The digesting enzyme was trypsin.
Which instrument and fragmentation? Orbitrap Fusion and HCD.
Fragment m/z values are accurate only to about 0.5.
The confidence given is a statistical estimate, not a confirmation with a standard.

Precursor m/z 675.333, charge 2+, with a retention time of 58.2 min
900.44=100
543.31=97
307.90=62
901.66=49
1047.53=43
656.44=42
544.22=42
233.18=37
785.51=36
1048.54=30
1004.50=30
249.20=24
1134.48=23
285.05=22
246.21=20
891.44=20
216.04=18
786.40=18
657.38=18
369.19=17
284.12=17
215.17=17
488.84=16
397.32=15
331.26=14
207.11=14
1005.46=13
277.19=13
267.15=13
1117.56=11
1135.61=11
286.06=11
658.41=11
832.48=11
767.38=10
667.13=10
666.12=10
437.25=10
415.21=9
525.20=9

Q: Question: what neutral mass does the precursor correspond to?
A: The expression (m/z − 1.00728) × 2 evaluates to 1348.651 Da.

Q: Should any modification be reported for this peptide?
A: No modification to report.

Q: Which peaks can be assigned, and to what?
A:
331.26,y3
543.31,y5
656.44,y6
785.51,y7
900.44,y8
1047.53,y9
1134.48,y10
216.04,b3
525.20,y5-H2O
767.38,y7-H2O
1117.56,y10-NH3
285.05,b4-H2O
544.22,y5 isotope
657.38,y6 isotope
786.40,y7 isotope
1048.54,y9 isotope
1135.61,y10 isotope

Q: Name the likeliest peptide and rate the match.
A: GASSFDELPDALK, firm